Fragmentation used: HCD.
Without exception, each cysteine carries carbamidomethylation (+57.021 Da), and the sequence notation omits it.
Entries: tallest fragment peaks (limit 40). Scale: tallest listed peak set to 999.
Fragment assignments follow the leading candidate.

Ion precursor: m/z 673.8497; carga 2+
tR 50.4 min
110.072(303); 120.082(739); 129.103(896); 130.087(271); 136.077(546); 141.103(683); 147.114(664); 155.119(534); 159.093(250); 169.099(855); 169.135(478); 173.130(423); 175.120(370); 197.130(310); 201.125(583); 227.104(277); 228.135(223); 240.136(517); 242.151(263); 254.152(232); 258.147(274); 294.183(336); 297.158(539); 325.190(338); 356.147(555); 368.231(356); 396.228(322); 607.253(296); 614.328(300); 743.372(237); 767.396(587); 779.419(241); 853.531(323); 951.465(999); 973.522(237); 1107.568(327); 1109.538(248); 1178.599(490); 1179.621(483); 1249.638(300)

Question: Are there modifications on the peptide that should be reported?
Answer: No modification to report.

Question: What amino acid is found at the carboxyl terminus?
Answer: It is lysine (K).

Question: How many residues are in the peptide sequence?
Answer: It has 14 residues.

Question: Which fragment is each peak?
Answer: 147.114 y(1) +K | 779.419 y(7) | 951.465 y(9) +GD | 1107.568 y(11) +GV | 1178.599 y(12) +A | 1249.638 y(13) +A | 169.099 b(2) +PA | 240.136 b(3) +A | 297.158 b(4) +G | 396.228 b(5) +V | 129.103 y(1)-H2O | 130.087 y(1)-NH3 | 141.103 a(2) | 368.231 a(5) | 228.135 int. AGV

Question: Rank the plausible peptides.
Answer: PAAGVGDMVMATVK (99%)

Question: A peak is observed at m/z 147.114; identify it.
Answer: Assignment for m/z 147.114: y(1), i.e. the last residue (K), charge 1+.

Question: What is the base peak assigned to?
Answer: You are looking at y(9) at m/z 951.465, which corresponds to the last 9 residues (GDMVMATVK), charge 1+.

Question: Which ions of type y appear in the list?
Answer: y1, y7, y9, y11, y12 and y13.

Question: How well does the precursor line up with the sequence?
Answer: Theoretical m/z = 673.8440, thus error = +8.5 ppm.